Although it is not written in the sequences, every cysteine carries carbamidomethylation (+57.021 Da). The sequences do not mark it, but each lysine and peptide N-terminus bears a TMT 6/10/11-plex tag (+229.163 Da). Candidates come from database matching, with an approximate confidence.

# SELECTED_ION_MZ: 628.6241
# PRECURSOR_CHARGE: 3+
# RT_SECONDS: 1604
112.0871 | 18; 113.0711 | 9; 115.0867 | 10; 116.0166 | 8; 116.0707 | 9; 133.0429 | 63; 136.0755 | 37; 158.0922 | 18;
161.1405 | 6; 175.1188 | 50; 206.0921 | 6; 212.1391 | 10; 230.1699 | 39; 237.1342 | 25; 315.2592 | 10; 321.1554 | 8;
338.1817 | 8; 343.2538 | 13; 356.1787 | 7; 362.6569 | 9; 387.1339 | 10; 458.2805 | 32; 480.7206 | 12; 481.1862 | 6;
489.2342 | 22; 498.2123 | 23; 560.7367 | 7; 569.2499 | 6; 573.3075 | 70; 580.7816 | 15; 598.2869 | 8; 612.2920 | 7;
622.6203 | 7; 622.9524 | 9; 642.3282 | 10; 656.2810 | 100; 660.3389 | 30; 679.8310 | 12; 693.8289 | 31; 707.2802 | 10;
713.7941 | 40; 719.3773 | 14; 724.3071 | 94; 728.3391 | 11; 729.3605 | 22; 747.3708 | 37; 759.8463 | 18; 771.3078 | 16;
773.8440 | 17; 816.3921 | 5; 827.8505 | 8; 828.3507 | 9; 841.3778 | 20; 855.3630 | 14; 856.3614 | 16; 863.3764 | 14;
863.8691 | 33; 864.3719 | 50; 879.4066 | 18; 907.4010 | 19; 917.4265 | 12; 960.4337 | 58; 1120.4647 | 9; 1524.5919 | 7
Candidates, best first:
1. LDDSSCPRPECYR [very strong]
PTMs: only the fixed ones
Error: -0.0 ppm
Matched intensity: 77%
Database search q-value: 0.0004
Source protein: Eukaryotic translation initiation factor 2 subunit 3, Y-linked (Eif2s3y, C9WPN6)
Location: 91-103
Species: Rattus norvegicus
Neutral mass: 1882.850 Da
Stretches of unproven order: P7-R8, P9-E10
Peak identities:
y10^2+ 656.2810
y5 724.3071
b3 573.3075
imm(C(cam)) 133.0429
y7-NH3 960.4337
y1 175.1188
y11^2+ 713.7941
cleaved tag 230.1699
b5 747.3708
imm(Y) 136.0755
b2 458.2805
b10^2+ 693.8289
b4 660.3389
y3 498.2123
y7^2+ 489.2342
b5-H2O 729.3605
b6 907.4010
imm(R-NH3) 112.0871
y1-NH3 158.0922
a6 879.4066
b11^2+ 773.8440
y12^2+ 771.3078
b8^2+ 580.7816
a5 719.3773
y6-NH3 863.3764
b1 343.2538
y7-NH3^2+ 480.7206
b4-H2O 642.3282
a1 315.2592
y5-NH3 707.2802
int PEC 387.1339
y5^2+ 362.6569
precursor-NH3^3+ 622.9524
y8-NH3 1120.4647
y2-NH3 321.1554
y2 338.1817
y12-NH3 1524.5919
y8-NH3^2+ 560.7367
precursor-H2O^3+ 622.6203
y3-NH3 481.1862
y8^2+ 569.2499

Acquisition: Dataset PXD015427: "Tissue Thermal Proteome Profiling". Taxonomy: Rattus norvegicus. Cleavage enzyme: trypsin. Instrument: Q Exactive; fragmentation: HCD.